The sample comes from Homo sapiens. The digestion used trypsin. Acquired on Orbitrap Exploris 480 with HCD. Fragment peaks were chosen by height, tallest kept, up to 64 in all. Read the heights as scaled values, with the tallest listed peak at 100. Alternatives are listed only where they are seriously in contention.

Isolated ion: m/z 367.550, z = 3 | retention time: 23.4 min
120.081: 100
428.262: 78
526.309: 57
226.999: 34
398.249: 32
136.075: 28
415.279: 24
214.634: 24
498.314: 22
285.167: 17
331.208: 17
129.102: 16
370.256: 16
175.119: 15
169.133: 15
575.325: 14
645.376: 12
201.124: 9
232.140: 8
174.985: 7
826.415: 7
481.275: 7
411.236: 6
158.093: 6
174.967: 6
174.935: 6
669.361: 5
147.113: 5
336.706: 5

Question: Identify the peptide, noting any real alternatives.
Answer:
  RAGLQFPVGR, very strong

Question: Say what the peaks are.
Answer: 120.081: immonium F, 158.093: y(1)-NH3, 175.119: y(1), 214.634: y(4)(2+), 232.140: y(2), 285.167: b(3), 331.208: y(3), 370.256: a(4), 398.249: b(4), 411.236: y(4)-NH3, 428.262: y(4), 498.314: a(5), 526.309: b(5), 575.325: y(5)

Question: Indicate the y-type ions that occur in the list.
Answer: y1, y2, y3, y4 and y5.

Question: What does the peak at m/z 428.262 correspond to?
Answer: m/z 428.262 is labelled y(4), which refers to the last 4 residues (PVGR), charge 1+.

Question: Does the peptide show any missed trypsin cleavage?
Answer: Missed cleavage count: 1; located after R1.